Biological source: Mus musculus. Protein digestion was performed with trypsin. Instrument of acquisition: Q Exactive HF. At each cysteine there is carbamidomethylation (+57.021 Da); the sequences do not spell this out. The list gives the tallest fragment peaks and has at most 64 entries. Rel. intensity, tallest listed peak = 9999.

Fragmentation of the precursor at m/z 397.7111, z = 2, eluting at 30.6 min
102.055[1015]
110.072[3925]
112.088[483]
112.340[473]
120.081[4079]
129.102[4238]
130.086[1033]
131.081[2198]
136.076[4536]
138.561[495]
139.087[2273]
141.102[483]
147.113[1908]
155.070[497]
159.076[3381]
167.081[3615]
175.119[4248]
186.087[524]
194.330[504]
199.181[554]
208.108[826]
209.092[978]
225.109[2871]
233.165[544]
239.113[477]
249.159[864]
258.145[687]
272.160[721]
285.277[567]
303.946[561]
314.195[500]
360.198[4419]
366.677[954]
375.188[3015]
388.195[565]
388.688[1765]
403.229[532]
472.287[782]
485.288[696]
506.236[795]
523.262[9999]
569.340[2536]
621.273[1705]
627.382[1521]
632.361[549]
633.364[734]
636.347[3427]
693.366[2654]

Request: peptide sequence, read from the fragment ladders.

The precursor, m/z 397.7111 with charge state 2+, has neutral mass 793.408 Da.

y series read C-terminus first; origin at water plus a proton (19.018):
y1 175.119: +156.101 = R
y3 360.198: +185.079 = maybe A + N, or G + Q; order not shown
y4 523.262: +163.064 = Y
y5 636.347: +113.085 = L/I
y6 693.366: +57.019 = G
Difference between MH+ and the last y ion: 101.05 = T

We read the b series from the N-terminus, starting from a proton (1.007):
b2 159.076: +158.069 = maybe A + S, or G + T; order not shown
b3 272.160: +113.084 = L/I

What the steps support is TGLY<gap 185.079>R; they leave the rest open. L = Leu or Ile.

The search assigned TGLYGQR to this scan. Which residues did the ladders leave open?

185.079 Da is GQ, whose residues add up to 185.080.
Peptide mass: 793.408 Da (calculated).

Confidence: 0.99
Ion assignments: 112.088 immonium R-NH3, 131.081 a2, 136.076 immonium Y, 159.076 b2, 175.119 y1, 186.087 GQ internal, 272.160 b3, 360.198 y3, 506.236 y4-NH3, 523.262 y4, 636.347 y5, 693.366 y6